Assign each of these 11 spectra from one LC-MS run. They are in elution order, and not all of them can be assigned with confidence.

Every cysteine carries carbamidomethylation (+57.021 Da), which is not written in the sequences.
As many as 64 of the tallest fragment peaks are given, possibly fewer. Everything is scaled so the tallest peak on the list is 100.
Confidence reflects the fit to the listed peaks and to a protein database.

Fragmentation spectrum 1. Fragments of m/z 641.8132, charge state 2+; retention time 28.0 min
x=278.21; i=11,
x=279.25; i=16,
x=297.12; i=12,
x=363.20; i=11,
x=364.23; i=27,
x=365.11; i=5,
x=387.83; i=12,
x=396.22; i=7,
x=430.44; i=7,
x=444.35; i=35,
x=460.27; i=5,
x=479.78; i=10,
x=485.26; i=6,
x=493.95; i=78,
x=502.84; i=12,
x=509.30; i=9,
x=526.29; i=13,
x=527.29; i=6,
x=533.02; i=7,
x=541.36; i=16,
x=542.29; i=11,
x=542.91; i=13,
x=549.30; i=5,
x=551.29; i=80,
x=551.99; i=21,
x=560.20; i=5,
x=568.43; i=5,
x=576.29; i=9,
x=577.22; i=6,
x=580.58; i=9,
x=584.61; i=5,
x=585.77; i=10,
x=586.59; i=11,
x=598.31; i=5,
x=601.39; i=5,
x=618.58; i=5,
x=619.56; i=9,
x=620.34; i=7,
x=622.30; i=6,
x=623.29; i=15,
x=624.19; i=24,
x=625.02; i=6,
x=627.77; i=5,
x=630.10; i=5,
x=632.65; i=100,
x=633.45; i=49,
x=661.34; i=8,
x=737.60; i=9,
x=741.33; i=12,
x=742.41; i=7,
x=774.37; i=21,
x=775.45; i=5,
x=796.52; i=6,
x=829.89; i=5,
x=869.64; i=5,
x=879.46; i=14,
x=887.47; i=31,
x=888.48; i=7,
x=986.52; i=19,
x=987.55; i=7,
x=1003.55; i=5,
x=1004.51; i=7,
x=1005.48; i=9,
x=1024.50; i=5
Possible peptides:
1) NTNHGHILVDY - almost certain, 99%
Mods: none
Monoisotopic mass: 1281.6102 Da
Error: +1.3 ppm
Explained intensity: 50%
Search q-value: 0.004
From protein: Glucose-6-phosphate isomerase (GPI, P06744)
Location: 45-55
Observed mass: 1281.612 Da
Peak labels: y2 at 297.12 | b7^2+ at 387.83 | y3 at 396.22 | b8^2+ at 444.35 | b9^2+ at 493.95 | y4 at 509.30 | b10^2+ at 551.29 | y5 at 622.30 | p-H2O^2+ at 632.65 | b6 at 661.34 | y6-H2O at 741.33 | y6-H2O 13C at 742.41 | b7 at 774.37 | b7 13C at 775.45 | b8 at 887.47 | b8 13C at 888.48 | b9 at 986.52 | b9 13C at 987.55

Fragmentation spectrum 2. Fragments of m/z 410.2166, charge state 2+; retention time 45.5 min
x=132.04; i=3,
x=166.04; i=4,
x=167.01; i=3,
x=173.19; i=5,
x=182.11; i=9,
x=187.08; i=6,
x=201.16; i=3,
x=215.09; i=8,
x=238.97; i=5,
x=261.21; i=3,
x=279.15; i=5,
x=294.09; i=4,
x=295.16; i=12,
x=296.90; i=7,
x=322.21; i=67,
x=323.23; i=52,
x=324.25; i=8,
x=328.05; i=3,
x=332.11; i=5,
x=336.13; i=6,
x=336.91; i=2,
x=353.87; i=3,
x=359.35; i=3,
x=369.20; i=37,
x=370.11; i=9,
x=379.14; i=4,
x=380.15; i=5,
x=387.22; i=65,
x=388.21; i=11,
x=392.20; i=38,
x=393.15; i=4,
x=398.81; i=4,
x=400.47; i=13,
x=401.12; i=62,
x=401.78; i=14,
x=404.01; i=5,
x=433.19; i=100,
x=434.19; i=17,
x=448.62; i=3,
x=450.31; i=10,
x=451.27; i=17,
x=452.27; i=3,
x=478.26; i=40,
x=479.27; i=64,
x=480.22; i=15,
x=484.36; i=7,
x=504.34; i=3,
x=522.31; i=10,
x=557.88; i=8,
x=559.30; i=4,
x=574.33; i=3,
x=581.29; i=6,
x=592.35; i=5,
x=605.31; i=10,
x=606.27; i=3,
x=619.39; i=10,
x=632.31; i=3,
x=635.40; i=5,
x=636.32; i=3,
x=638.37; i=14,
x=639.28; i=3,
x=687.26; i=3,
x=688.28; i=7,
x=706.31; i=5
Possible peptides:
1) TLTAPPGY - highly likely, 95%
Mods: none
Monoisotopic mass: 818.4174 Da
Error: +1.5 ppm
Explained intensity: 43%
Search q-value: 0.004
From protein: Mannan-binding lectin serine protease 2 (MASP2, O00187)
Location: 48-55
Observed mass: 818.419 Da
Peak labels: y1 at 182.11 | a2 at 187.08 | b2 at 215.09 | y3 at 336.13 | b4-H2O at 369.20 | b4-H2O 13C at 370.11 | b4 at 387.22 | b4 13C at 388.21 | p-H2O^2+ at 401.12 | y4 at 433.19 | y4 13C at 434.19 | b5 at 484.36 | y5 at 504.34 | b6 at 581.29 | y6 at 605.31 | y6 13C at 606.27 | b7 at 638.37 | b7 13C at 639.28

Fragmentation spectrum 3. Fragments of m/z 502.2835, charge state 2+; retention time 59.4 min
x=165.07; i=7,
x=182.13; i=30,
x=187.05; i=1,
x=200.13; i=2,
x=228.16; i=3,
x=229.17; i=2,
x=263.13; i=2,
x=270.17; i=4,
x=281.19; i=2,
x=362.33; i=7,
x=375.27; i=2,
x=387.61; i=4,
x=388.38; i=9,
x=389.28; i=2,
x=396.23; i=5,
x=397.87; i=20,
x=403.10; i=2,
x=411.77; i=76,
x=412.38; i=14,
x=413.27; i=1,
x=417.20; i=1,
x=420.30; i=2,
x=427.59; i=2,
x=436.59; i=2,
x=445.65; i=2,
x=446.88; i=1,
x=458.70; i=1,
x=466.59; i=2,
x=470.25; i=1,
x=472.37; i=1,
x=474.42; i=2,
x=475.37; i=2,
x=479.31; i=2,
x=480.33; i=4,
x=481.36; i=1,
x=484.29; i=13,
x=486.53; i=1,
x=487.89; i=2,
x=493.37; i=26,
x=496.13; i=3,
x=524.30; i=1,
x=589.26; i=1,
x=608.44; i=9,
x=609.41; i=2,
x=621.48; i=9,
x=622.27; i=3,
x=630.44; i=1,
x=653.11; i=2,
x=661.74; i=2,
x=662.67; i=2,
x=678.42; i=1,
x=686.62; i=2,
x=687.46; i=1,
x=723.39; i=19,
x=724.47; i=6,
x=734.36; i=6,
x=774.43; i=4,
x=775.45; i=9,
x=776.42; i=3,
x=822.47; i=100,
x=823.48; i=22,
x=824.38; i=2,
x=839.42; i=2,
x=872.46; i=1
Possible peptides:
1) RLPLQDVY - highly likely, 95%
Mods: none
Monoisotopic mass: 1002.5498 Da
Error: +2.6 ppm
Explained intensity: 66%
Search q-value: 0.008
Observed mass: 1002.552 Da
Peak labels: y1-NH3 at 165.07 | y1 at 182.13 | b2 at 270.17 | y3 at 396.23 | b7^2+ at 411.77 | b4 at 480.33 | b4 13C at 481.36 | p-H2O^2+ at 493.37 | b5 at 608.44 | b5 13C at 609.41 | b6 at 723.39 | b6 13C at 724.47 | y6 at 734.36 | b7 at 822.47 | b7 13C at 823.48

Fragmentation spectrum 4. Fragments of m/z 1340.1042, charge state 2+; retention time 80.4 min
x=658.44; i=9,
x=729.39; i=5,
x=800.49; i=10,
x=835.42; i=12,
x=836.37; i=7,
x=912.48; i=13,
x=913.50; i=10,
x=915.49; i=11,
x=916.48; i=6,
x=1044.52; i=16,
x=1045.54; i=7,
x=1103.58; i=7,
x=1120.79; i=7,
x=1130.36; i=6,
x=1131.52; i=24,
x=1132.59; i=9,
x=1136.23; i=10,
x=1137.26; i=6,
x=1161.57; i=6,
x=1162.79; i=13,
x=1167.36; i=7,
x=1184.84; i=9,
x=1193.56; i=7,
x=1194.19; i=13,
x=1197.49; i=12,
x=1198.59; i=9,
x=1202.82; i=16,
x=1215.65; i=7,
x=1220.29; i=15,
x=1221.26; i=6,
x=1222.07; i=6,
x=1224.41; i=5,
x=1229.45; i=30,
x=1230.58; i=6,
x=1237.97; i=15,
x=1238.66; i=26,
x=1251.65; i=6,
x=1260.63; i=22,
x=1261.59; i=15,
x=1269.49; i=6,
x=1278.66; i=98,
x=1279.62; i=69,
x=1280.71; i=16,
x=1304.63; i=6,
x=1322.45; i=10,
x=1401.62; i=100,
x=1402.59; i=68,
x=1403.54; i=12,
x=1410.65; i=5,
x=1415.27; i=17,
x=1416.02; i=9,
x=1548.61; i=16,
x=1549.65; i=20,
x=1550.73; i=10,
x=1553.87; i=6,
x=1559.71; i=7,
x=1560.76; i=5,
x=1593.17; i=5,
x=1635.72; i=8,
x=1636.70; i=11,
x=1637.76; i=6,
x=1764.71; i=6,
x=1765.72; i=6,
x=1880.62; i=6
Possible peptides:
1) TKVDTIAADESFPSSSSSSSSSSSAAW - almost certain, 99%
Mods: none
Monoisotopic mass: 2678.1831 Da
Error: +4.0 ppm
Explained intensity: 60%
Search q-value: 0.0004
From protein: Ephrin type-B receptor 6 (EPHB6, O15197)
Location: 153-179
Observed mass: 2678.194 Da
Peak labels: b6 at 658.44 | b7 at 729.39 | b8 at 800.49 | b9 at 915.49 | b9 13C at 916.48 | b10 at 1044.52 | b10 13C at 1045.54 | a11 at 1103.58 | y12 at 1130.36 | b11 at 1131.52 | b11 13C at 1132.59 | b25^2+ at 1202.82 | b12-H2O at 1260.63 | b12 at 1278.66 | b12 13C at 1279.62 | y14 at 1304.63 | y15 at 1401.62 | y15 13C at 1402.59 | y16 at 1548.61 | b15 at 1549.65 | b15 13C at 1550.73 | y17 at 1635.72 | b16 at 1636.70 | b16 13C at 1637.76 | y18 at 1764.71 | y18 13C at 1765.72

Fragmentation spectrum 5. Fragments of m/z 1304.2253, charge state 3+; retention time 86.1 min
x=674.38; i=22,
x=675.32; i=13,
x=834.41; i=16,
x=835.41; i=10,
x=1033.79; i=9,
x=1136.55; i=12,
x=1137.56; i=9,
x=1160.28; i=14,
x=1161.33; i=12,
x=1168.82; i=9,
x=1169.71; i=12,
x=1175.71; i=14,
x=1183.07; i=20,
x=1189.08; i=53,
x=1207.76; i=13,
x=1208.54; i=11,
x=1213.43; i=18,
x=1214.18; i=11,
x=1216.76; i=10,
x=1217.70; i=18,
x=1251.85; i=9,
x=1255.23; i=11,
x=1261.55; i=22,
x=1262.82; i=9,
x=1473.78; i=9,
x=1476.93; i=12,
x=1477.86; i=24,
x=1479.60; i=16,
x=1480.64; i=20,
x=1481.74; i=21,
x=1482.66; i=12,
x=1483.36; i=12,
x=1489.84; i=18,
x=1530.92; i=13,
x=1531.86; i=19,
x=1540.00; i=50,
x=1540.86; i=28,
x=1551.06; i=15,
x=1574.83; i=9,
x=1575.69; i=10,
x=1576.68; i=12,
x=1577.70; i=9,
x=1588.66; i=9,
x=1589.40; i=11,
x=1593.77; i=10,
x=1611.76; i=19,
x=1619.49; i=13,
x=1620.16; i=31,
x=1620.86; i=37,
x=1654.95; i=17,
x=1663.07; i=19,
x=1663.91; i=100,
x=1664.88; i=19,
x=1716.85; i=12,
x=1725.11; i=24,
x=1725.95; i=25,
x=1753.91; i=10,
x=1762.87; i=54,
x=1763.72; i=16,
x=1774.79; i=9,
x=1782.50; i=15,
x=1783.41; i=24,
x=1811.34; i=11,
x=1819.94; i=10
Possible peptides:
1) CNNPTPQFGGKDCVGDVTENQICNKQDCPIDGCL - about even, 60%
Observed mass: 3909.654 Da
Peak labels: y6 at 674.38 | y7 at 834.41 | y7 13C at 835.41 | y20^2+ at 1168.82 | b22^2+ at 1216.76 | y26^2+ at 1476.93 | y12 at 1479.60 | b26^2+ at 1481.74 | b14 at 1575.69 | b28^2+ at 1619.49 | y29^2+ at 1663.07

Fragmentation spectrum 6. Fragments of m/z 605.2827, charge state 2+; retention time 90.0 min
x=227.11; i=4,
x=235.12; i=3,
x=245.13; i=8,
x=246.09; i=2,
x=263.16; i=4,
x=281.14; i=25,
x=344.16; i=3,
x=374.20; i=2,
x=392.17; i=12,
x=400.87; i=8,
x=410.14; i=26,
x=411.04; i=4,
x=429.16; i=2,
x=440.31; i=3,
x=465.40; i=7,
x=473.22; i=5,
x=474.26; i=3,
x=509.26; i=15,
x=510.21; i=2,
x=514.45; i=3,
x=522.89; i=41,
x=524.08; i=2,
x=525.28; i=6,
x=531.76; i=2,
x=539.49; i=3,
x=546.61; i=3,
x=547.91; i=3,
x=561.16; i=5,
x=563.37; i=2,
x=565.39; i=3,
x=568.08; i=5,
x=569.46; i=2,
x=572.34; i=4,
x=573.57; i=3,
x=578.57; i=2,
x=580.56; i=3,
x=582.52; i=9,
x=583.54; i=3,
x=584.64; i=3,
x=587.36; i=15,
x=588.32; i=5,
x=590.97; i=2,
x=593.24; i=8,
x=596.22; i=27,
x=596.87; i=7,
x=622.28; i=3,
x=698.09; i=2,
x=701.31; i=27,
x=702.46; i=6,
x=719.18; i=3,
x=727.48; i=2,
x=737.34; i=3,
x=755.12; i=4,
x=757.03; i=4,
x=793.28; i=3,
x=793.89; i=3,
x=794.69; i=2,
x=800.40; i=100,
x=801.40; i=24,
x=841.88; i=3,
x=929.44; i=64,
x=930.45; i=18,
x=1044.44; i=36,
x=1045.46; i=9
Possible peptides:
1) RGMQDLVEDF - almost certain, 98%
Mods: none
Monoisotopic mass: 1208.5496 Da
Error: +1.1 ppm
Explained intensity: 72%
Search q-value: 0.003
From protein: Keratin, type II cytoskeletal 6A (KRT6A, P02538)
Location: 240-249
Observed mass: 1208.551 Da
Peak labels: y2-H2O at 263.16 | y2 at 281.14 | y3-H2O at 392.17 | y3 at 410.14 | y3 13C at 411.04 | b4 at 473.22 | y4 at 509.26 | y4 13C at 510.21 | b9^2+ at 522.89 | p-H2O^2+ at 596.22 | y5 at 622.28 | b6 at 701.31 | b6 13C at 702.46 | y6 at 737.34 | b7 at 800.40 | b7 13C at 801.40 | b8 at 929.44 | b8 13C at 930.45 | b9 at 1044.44 | b9 13C at 1045.46

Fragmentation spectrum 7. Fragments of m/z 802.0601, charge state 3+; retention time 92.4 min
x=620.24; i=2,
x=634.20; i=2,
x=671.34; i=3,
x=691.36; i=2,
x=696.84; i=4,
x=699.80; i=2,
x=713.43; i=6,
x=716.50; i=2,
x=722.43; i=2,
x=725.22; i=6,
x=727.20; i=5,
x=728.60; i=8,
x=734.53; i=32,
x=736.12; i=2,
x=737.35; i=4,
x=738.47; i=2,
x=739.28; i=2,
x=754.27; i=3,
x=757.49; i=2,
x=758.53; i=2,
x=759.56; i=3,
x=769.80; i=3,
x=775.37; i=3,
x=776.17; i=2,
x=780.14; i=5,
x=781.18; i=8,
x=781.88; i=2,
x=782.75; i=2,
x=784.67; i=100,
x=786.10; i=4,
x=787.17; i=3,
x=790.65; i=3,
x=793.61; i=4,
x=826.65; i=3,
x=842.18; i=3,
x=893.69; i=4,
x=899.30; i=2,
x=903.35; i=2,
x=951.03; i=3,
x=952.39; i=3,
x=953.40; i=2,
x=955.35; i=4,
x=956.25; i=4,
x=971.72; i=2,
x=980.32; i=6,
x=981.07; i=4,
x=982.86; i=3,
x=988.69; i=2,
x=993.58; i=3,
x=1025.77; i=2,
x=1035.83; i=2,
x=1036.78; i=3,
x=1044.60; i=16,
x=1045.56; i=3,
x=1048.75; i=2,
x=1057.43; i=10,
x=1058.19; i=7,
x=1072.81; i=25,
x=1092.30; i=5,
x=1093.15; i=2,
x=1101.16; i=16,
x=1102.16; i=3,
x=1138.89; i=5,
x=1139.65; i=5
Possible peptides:
1) KYPIEHGIITNWDDM[Oxidation]EKIW - highly likely, 85%
Mods: oxidation on M15
Monoisotopic mass: 2403.1569 Da
Error: +0.6 ppm
Explained intensity: 30%
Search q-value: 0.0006
Observed mass: 2403.158 Da
Peak labels: y5 at 722.43 | b13^2+ at 784.67 | y7 at 952.39 | y7 13C at 953.40 | y17^2+ at 1057.43

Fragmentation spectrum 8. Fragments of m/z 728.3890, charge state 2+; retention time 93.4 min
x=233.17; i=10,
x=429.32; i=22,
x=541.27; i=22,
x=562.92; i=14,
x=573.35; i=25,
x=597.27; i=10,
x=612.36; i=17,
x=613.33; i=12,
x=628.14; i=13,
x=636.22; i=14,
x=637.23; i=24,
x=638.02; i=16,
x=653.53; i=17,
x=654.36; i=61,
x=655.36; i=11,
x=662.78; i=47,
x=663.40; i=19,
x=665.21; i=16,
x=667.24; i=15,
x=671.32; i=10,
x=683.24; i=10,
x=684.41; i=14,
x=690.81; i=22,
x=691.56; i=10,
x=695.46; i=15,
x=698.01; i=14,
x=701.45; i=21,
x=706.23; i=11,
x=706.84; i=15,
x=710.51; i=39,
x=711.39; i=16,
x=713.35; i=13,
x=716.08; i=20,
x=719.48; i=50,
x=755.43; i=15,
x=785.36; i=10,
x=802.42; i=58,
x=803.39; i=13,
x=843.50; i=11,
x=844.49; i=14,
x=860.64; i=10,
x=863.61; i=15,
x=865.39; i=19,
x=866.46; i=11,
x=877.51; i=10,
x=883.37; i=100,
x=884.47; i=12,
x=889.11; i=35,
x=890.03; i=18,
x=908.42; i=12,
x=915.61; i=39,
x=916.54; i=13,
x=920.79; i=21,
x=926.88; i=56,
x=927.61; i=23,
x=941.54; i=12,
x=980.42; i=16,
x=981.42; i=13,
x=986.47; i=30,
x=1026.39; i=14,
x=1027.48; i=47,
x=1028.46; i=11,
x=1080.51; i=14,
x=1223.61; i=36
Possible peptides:
1) AEPGSVITQGSPVTL - highly likely, 90%
Mods: none
Monoisotopic mass: 1454.7617 Da
Error: +1.2 ppm
Explained intensity: 44%
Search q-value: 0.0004
Observed mass: 1454.763 Da
Peak labels: y2 at 233.17 | y4 at 429.32 | b6 at 541.27 | y6 at 573.35 | b7 at 654.36 | b7 13C at 655.36 | y7-NH3 at 684.41 | y7 at 701.45 | p-H2O^2+ at 719.48 | b8 at 755.43 | y8 at 802.42 | y8 13C at 803.39 | b9-H2O at 865.39 | b9 at 883.37 | b9 13C at 884.47 | y9 at 915.61 | y9 13C at 916.54 | b11 at 1027.48 | b11 13C at 1028.46 | b13 at 1223.61

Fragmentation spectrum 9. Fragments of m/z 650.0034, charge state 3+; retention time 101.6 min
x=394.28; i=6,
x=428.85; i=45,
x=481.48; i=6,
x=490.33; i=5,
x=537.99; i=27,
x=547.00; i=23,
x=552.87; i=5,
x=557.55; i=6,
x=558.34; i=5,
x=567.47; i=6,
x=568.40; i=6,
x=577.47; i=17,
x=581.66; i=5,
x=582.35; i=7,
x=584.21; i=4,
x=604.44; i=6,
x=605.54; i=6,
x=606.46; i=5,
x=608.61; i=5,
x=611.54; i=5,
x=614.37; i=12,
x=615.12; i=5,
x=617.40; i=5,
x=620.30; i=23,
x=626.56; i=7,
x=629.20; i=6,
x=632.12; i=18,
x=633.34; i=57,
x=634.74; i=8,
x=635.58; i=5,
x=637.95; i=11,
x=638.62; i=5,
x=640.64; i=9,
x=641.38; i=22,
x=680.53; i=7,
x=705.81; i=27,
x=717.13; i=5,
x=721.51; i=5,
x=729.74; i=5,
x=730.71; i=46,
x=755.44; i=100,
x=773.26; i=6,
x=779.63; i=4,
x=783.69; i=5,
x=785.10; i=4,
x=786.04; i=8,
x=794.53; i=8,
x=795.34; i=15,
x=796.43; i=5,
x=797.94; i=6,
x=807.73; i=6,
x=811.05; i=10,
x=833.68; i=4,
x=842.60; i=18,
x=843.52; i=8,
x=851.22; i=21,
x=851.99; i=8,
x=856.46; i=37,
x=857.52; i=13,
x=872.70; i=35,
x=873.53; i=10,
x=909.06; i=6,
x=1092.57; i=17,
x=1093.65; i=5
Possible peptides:
1) MIHGNEIPSIPDGALRDL - almost certain, 98%
Mods: none
Monoisotopic mass: 1946.9884 Da
Error: -0.0 ppm
Explained intensity: 39%
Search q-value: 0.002
From protein: Matrix-remodeling-associated protein 5 (MXRA5, Q9NR99)
Location: 85-102
Observed mass: 1946.988 Da
Peak labels: y8^2+ at 428.85 | b9^2+ at 490.33 | b10-H2O^2+ at 537.99 | b10^2+ at 547.00 | y11^2+ at 577.47 | y14^2+ at 755.44 | b7 at 795.34 | b7 13C at 796.43 | b16-H2O^2+ at 842.60 | y8 at 856.46 | y8 13C at 857.52 | b10 at 1092.57 | b10 13C at 1093.65

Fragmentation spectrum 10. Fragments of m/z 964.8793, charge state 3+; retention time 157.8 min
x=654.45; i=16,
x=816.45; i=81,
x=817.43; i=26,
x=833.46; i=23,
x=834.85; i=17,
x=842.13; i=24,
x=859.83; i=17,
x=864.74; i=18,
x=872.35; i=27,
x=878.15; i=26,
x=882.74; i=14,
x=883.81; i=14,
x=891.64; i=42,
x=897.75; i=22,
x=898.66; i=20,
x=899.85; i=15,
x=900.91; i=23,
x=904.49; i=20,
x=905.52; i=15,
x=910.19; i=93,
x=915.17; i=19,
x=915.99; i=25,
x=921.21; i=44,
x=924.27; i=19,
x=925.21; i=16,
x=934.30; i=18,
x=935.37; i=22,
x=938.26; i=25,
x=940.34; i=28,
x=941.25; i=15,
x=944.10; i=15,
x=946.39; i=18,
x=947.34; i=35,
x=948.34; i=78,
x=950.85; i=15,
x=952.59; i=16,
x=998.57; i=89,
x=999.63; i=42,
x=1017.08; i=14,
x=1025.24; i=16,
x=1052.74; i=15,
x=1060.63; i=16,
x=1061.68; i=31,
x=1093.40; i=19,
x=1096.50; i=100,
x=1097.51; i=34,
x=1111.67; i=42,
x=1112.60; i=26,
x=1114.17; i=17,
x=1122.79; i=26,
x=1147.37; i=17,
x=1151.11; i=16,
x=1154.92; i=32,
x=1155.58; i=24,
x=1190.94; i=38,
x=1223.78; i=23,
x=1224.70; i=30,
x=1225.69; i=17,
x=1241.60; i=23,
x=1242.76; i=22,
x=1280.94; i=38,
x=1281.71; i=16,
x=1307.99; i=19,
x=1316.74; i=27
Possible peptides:
1) SDVAGLEGAKEALKEAVILPIKFPHLF - highly likely, 90%
Mods: none
Monoisotopic mass: 2891.6161 Da
Error: +0.0 ppm
Explained intensity: 25%
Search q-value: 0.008
From protein: Vacuolar protein sorting-associated protein 4B (VPS4B, O75351)
Location: 134-160
Observed mass: 2891.616 Da
Peak labels: b18^2+ at 891.64 | b19^2+ at 948.34 | y8 at 998.57 | y8 13C at 999.63 | y9 at 1111.67 | y9 13C at 1112.60 | b23^2+ at 1190.94 | y10 at 1224.70 | y10 13C at 1225.69 | b13 at 1241.60 | b25^2+ at 1307.99

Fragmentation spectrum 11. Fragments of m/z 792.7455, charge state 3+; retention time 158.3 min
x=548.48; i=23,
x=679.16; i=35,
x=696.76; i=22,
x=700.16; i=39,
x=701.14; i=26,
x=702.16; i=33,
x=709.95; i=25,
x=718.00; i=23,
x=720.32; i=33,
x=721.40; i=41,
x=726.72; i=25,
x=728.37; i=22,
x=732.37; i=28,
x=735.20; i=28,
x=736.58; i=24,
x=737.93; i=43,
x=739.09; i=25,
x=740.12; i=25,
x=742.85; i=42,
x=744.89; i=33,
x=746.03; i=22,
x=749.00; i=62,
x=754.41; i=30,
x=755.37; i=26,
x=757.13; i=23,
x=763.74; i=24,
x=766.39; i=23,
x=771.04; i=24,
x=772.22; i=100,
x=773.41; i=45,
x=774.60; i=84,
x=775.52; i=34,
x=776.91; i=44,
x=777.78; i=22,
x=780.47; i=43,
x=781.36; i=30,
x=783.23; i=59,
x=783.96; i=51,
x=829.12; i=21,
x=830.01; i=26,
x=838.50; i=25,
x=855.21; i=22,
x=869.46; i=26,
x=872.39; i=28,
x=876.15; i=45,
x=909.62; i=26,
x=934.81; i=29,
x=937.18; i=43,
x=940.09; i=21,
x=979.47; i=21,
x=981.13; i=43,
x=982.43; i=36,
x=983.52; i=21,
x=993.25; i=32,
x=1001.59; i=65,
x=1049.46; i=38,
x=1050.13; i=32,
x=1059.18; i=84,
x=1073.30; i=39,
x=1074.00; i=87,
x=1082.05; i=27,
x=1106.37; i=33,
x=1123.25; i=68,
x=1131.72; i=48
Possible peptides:
1) KSLQDIIAILGM[Oxidation]DELSEEDKL - highly likely, 90%
Mods: oxidation on M12
Monoisotopic mass: 2375.2142 Da
Error: +0.2 ppm
Explained intensity: 18%
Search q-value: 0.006
From protein: ATP synthase F(1) complex subunit beta, mitochondrial (ATP5F1B, P06576)
Location: 432-452
Observed mass: 2375.215 Da
Peak labels: b10^2+ at 548.48 | y6 at 720.32 | y13^2+ at 754.41 | b15^2+ at 829.12 | b8 at 869.46 | b16^2+ at 872.39 | b17^2+ at 937.18 | b18^2+ at 1001.59 | b19^2+ at 1059.18 | b20^2+ at 1123.25

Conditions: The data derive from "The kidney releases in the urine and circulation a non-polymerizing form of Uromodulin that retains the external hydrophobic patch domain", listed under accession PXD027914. The specimen is from Homo sapiens. Sample details: method: Orbitrap Fusion Lumos, chymotrypsin digest, CID. Peptides were generated by digestion with chymotrypsin. Fragmentation mode: CID. Low-resolution MS/MS; allow 0.5 m/z on fragment masses.